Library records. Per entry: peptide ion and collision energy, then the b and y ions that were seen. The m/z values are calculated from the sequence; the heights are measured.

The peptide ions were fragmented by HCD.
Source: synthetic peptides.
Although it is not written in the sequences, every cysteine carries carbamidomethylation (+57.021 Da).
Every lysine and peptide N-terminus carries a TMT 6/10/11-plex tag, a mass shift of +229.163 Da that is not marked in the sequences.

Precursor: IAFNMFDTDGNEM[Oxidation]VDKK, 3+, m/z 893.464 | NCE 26
343.254:250 = b1
367.270:1000 = y2++
376.276:150 = y1
414.291:130 = b2
424.784:40 = y3++
474.318:60 = y4++
547.836:110 = y5++
561.360:100 = b3
612.357:30 = y6++
669.379:30 = y7++
675.403:100 = b4
697.889:670 = y8++
733.534:70 = y2
755.403:20 = y9++
805.927:330 = y10++
806.443:330 = b5
848.561:60 = y3
863.440:120 = y11++
936.974:100 = y12++
947.629:40 = y4
1002.495:50 = y13++
1059.516:80 = y14++
1068.539:240 = b7
1133.050:100 = y15++
1168.569:140 = y16++
1284.613:270 = b9
1341.635:20 = b10
1584.720:30 = b12
1945.851:30 = b15

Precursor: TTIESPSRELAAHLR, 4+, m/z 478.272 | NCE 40
175.119:430 = y1
213.135:170 = y3++
248.653:30 = y4++
284.172:20 = y5++
288.203:230 = y2
331.218:300 = b1
383.888:30 = y10+++
425.262:180 = y3
432.266:1000 = b2
483.286:20 = y8++
496.299:190 = y4
526.802:100 = y9++
545.350:370 = b3
551.309:60 = b8++
567.336:210 = y5
575.328:390 = y10++
615.830:100 = b9++
618.844:340 = y11++
672.372:70 = b10++
674.392:280 = b4
680.420:100 = y6
683.365:230 = y12++
707.891:70 = b11++
739.907:20 = y13++
743.409:40 = b12++
761.424:50 = b5
809.463:110 = y7

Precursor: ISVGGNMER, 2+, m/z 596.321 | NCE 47
175.119:1000 = y1
304.162:110 = y2
343.254:290 = b1
430.286:340 = b2
435.202:40 = y3
529.355:110 = b3
586.376:150 = b4
606.266:30 = y5
643.398:250 = b5
663.288:70 = y6
757.441:260 = b6
762.356:50 = y7
849.388:140 = y8

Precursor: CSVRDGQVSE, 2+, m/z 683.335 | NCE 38
148.060:240 = y1
235.092:810 = y2
390.201:291 = b1
424.218:1000 = b5++
452.729:203 = b6++
477.233:316 = b2
516.758:886 = b7++
566.293:595 = b8++
576.301:557 = b3
609.809:633 = b9++
889.437:139 = y8
976.469:304 = y9
1032.509:215 = b7

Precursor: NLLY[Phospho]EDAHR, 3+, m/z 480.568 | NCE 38
156.593:90 = y2++
175.119:330 = y1
192.111:70 = y3++
249.625:40 = y4++
312.178:140 = y2
344.213:770 = b1
383.215:360 = y3
457.297:1000 = b2
498.242:230 = y4
570.381:510 = b3
627.284:210 = y5
813.411:50 = b4
870.314:210 = y6
942.453:20 = b5
1057.480:40 = b6

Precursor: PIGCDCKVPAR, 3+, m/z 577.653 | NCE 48
172.108:80 = y3++
175.119:1000 = y1
246.156:60 = y2
327.223:40 = b1
343.209:510 = y3
440.307:290 = b2
442.277:150 = y4
480.287:150 = y6++
497.328:180 = b3
537.800:20 = y7++
645.341:100 = b7++
646.326:70 = y9++
657.359:50 = b4
694.875:10 = b8++
772.386:210 = b5
799.535:20 = y5
932.417:40 = b6
959.566:70 = y6
1291.645:40 = y9
1404.729:30 = y10

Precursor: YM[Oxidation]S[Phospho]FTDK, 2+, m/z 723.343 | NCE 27
376.276:1000 = y1
393.234:240 = b1
491.303:130 = y2
540.269:130 = b2
592.350:130 = y3
739.419:450 = y4
906.417:40 = y5
1053.453:40 = y6
1070.410:170 = b6

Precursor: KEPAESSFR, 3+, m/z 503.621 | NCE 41
175.119:570 = y1
294.218:210 = b1++
322.187:80 = y2
358.739:350 = b2++
407.265:60 = b3++
409.219:90 = y3
442.784:180 = b4++
496.251:380 = y4
507.305:390 = b5++
550.821:300 = b6++
587.428:90 = b1
594.337:110 = b7++
625.294:170 = y5
696.331:220 = y6
793.384:1000 = y7
922.427:230 = y8